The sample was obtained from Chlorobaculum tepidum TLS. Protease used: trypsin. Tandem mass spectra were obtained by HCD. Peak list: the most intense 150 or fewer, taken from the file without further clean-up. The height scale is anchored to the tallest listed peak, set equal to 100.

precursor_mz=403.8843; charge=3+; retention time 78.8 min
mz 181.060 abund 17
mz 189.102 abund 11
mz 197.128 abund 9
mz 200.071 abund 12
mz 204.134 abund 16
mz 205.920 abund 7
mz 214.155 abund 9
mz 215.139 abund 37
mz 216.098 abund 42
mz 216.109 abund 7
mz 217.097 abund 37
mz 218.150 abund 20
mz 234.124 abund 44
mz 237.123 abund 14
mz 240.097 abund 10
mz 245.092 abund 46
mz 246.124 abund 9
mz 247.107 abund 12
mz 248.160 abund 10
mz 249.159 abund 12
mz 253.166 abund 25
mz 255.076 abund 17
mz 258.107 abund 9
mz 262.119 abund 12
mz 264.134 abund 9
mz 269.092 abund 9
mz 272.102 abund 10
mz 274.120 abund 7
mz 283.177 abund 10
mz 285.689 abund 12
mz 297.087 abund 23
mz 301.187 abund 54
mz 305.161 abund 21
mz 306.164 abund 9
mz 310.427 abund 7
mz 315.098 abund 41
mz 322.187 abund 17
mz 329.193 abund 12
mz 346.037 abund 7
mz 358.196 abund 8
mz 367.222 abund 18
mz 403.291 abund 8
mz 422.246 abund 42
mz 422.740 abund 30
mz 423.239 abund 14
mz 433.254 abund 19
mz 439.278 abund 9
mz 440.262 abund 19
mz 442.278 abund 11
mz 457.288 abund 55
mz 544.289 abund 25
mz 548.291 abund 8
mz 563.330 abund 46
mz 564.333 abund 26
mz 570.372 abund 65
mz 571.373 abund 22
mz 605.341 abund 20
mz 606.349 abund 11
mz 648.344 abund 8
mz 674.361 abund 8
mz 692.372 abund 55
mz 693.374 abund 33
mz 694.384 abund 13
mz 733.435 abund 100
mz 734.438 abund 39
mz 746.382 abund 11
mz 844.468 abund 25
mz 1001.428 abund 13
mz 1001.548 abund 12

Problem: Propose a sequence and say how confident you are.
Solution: NFSQYIRPGK - 99%

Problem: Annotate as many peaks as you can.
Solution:
733.435 y6
570.372 y5
457.288 y4
301.187 y3
245.092 b2-17
234.124 a2
734.438 y6 13C
422.740 y7-17^2
844.468 y7-17
571.373 y5 13C
440.262 y4-17
433.254 internal-YIR
367.222 y6^2
204.134 y2
423.239 y7-17^2 13C
262.119 b2
285.689 y5^2
283.177 y3-18
439.278 y4-18

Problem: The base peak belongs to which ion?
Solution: At m/z 733.435 the ion is y6, which denotes the last 6 residues (YIRPGK), charge 1+.

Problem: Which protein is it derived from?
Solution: Glutamate 5-kinase (proB, Q8KCG4), residues 198 to 207.